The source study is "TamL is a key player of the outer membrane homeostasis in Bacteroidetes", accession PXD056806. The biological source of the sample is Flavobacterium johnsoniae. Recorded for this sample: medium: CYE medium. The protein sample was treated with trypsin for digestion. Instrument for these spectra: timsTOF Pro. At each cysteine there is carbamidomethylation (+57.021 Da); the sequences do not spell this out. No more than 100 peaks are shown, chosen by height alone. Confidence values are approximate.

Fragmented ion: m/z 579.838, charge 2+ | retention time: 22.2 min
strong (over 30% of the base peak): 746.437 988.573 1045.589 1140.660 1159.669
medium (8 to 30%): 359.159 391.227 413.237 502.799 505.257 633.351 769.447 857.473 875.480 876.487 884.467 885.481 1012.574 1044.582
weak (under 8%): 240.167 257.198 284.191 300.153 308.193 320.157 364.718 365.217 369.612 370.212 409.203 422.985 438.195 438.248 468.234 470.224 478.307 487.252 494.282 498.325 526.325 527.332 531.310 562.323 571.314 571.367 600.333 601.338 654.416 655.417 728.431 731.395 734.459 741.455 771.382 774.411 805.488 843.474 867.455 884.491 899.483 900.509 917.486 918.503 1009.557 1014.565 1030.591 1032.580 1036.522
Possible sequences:
1. LGLELKDDKK 99%
Modified residues: none
Monoisotopic mass: 1157.6656 Da
Matched intensity: 49%
Order not fixed by the main ion series: none
Interpreted peaks:
y2-18 257.198
b3 284.191
int GLE 300.153
y6-18(2+) 364.718
y6-17(2+) 365.217
b4 413.237
y7(2+) 438.248
y4-18 487.252
a5 498.325
y4 505.257
b5 526.325
p-17(2+) 571.314
y5 633.351
b6 654.416
y6-18 728.431
y6 746.437
b7 769.447
y7-18 857.473
b8-17 867.455
y7 875.480
b8 884.467
y8 988.573
b9 1012.574
y9 1045.589